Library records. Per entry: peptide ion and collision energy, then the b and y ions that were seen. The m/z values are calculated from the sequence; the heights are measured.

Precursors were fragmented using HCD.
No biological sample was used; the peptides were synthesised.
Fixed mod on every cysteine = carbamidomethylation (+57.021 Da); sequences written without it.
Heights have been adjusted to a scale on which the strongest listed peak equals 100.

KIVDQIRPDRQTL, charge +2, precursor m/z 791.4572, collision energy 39
132.102 : 8 y1+
233.150 : 9 y2+
242.186 : 17 b2+
341.255 : 14 b3+
361.208 : 3 y3+
456.282 : 14 b4+
499.791 : 4 y8++
517.309 : 83 y4+
533.306 : 1 b9++
563.820 : 100 y9++
584.340 : 6 b5+
611.357 : 31 b10++
621.333 : 9 y10++
632.336 : 3 y5+
670.868 : 14 y11++
675.386 : 8 b11++
697.424 : 9 b6+
725.910 : 14 b12++
727.410 : 9 y12++
729.389 : 62 y6+
853.525 : 16 b7+
1065.605 : 49 b9+
1241.660 : 3 y10+

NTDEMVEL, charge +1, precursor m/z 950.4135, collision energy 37
216.098 : 100 b2+
331.125 : 35 b3+
460.167 : 61 b4+
591.208 : 7 b5+

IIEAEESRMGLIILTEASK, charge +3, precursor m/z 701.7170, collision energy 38
147.113 : 69 y1+
227.175 : 100 b2+
234.145 : 84 y2+
305.182 : 61 y3+
356.218 : 20 b3+
434.225 : 32 y4+
535.272 : 48 y5+
558.771 : 33 b10++
615.313 : 7 b11++
648.356 : 46 y6+
709.905 : 8 y13++
761.440 : 23 y7+
774.427 : 7 y14++
874.467 : 39 y16++
938.988 : 38 y17++
995.530 : 10 y18++
1116.535 : 97 b10+
1229.620 : 57 b11+
1342.703 : 20 b12+

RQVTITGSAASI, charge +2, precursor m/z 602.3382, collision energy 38
132.102 : 49 y1+
219.134 : 100 y2+
285.167 : 4 b2+
290.171 : 2 y3+
350.211 : 34 b6++
361.208 : 2 y4+
378.722 : 3 b7++
384.235 : 15 b3+
422.238 : 8 b8++
457.756 : 2 b9++
485.283 : 33 b4+
598.367 : 96 b5+
699.415 : 31 b6+
756.436 : 48 b7+
843.468 : 75 b8+
914.505 : 86 b9+
985.543 : 45 b10+
1072.575 : 11 b11+

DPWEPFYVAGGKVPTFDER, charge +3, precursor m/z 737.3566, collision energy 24
175.119 : 3 y1+
213.087 : 8 b2+
304.162 : 10 y2+
399.166 : 13 b3+
432.217 : 1 y7++
528.209 : 28 b4+
553.285 : 2 y10++
588.804 : 2 y11++
638.338 : 2 y12++
719.870 : 3 y13++
723.856 : 5 b13++
764.357 : 14 y6+
793.404 : 1 y14++
841.930 : 100 y15++
863.426 : 3 y7+
906.452 : 29 y16++
935.393 : 1 b7+
953.954 : 3 b17++
999.491 : 20 y17++
1034.462 : 2 b8+
1105.564 : 2 y10+
1176.601 : 1 y11+

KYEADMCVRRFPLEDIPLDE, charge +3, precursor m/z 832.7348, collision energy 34
148.060 : 45 y1+
263.087 : 43 y2+
292.166 : 8 b2+
376.171 : 6 y3+
421.208 : 4 b3+
473.224 : 41 y4+
586.308 : 6 y5+
607.272 : 4 b5+
898.435 : 14 b14++
945.466 : 12 y15++
955.948 : 100 b15++
1012.490 : 8 b16++
1038.498 : 4 y17++
1040.515 : 4 y9+
1061.016 : 6 b17++
1103.019 : 14 y18++
1117.558 : 6 b18++
1175.072 : 8 b19++

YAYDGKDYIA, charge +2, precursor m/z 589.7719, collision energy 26
203.139 : 49 y2+
235.108 : 100 b2+
398.171 : 6 b3+
472.722 : 10 y8++
488.706 : 14 b8++
513.198 : 12 b4+
666.346 : 30 y6+
781.373 : 43 y7+
813.341 : 20 b7+
944.436 : 100 y8+
1015.473 : 30 y9+
1089.489 : 10 b9+